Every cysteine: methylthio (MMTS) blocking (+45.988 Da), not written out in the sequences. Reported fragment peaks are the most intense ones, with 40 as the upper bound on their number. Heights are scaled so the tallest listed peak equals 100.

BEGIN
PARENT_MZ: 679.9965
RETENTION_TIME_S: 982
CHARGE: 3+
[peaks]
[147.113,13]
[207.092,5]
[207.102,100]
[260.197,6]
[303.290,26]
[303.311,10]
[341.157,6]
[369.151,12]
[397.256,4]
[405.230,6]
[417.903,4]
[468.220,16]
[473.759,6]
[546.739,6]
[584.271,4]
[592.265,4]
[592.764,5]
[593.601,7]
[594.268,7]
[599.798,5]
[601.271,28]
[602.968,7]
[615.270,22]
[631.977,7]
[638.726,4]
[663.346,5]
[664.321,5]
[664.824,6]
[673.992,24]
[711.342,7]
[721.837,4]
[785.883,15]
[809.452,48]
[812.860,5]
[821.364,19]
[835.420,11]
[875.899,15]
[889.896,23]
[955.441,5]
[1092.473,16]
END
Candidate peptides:
#1 GSSHVKDEHDHPVSEHLK (confidence 99%)
Modifications: none
Calculated mass: 2036.9664 Da
Error: +0.6 ppm
Source protein: PHD finger protein 3 (Phf3, B2RQG2)
Protein positions: 617-634
Precursor neutral mass: 2036.968 Da
Residues whose order the peaks leave open: G1-S2, H9-D10, P12-E15
Annotation: 809.45 [y7] | 673.99 [precursor-H2O^3] | 889.90 [b16^2] | 615.27 [b11^2] | 821.36 [b15^2] | 468.22 [b5] | 1092.47 [b10] | 785.88 [y13^2] | 147.11 [y1] | 369.15 [b4] | 835.42 [y14^2] | 711.34 [b7] | 602.97 [y15^3] | 631.98 [y16^3] | 664.82 [y11^2 iso1] | 405.23 [y7^2] | 546.74 [b10^2] | 473.76 [y8^2] | 341.16 [a4] | 260.20 [y2] | 664.32 [y11^2] | 663.35 [internal-PVSEHL] | 599.80 [y10^2] | 812.86 [b15-NH3^2] | 397.26 [y3] | 721.84 [y12^2]

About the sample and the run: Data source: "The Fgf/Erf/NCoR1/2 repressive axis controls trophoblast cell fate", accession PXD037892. The sample was prepared from Mus musculus. Sample details: strain: TSGFP trophoblast stem cell line; material: trophoblast stem cells; genotype: Tbl1x-3xFlag overexpression; treatment: PD0325901; dose: 3 µM; extract: anti-FLAG co-immunoprecipitation of nuclear extract, on-bead digest; method: Q Exactive HF. Enzyme used for proteolysis: trypsin. Precursor fragmentation: HCD.